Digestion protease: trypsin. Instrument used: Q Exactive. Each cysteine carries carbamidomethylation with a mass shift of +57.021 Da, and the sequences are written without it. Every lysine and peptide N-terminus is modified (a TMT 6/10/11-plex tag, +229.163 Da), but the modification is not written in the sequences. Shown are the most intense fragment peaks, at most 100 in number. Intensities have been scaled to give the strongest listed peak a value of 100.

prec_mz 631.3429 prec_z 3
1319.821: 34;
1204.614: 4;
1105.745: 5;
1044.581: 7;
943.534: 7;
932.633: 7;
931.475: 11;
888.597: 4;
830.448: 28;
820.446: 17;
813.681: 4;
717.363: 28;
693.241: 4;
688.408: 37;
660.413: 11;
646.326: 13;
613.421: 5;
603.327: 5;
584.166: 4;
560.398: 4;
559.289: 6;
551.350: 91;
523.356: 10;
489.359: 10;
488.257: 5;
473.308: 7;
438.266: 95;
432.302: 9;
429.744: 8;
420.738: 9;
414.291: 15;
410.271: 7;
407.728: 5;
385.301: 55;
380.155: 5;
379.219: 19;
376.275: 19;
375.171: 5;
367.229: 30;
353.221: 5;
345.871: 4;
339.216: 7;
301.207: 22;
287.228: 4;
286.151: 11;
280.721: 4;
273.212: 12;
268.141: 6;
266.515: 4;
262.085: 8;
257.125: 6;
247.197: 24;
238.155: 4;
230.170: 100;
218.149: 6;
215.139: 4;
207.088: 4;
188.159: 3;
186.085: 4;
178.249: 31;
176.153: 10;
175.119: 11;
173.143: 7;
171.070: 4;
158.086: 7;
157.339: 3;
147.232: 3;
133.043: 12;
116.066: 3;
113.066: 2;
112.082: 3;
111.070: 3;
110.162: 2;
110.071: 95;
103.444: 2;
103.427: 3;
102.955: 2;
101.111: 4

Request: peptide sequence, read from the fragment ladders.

With a charge of 3+, the precursor at m/z 631.3429 amounts to 1891.007 Da as a neutral molecule.

Beginning at water plus a proton (19.018), read the y ions from the C-terminus:
y1 175.119: +156.101 = R
y(n) 488.257: +313.138 = a gap of unknown composition
y(n) 559.289: +71.032 = A
y(n) 646.326: +87.037 = S
y(n) 717.363: +71.037 = A
y(n) 830.448: +113.085 = L/I
y(n) 943.534: +113.086 = L/I
y(n) 1044.581: +101.047 = T
y(n) 1204.614: +160.033 = C(+57.02)
Between the last y ion and the whole peptide (MH+): 687.40 = a gap of unknown composition

b ladder as read from the N-terminus, with a proton (1.007) as the base:
b1 367.229: +366.222 = H with the terminal +229.16
b2 438.266: +71.037 = A
b3 551.350: +113.084 = L/I
b4 688.408: +137.058 = H

These steps get as far as HALHCTLLASA(313.138 Da)R, leaving the gaps open. Any L could be I.

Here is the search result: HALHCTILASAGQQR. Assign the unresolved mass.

313.138: GQQ, 313.139 by calculation
Whole peptide: calculated 1891.005 Da, measured 1891.007.

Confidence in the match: confident, 99%
Peak annotations: Imm-H 110.07; Imm-C(cam) 133.04; y1 175.12; int(GQ) 186.09; int(TI) 215.14; cleaved tag 230.17; int(QQ) 257.13; int(CT) 262.09; y2-NH3 286.15; b1 367.23; int(CTI) 375.17; a2 410.27; b2 438.27; y4 488.26; a3 523.36; b3 551.35; y5 559.29; y6 646.33; a4 660.41; b4 688.41; y7 717.36; y8 830.45; b6-H2O 931.48; y9 943.53; y10 1044.58; y11 1204.61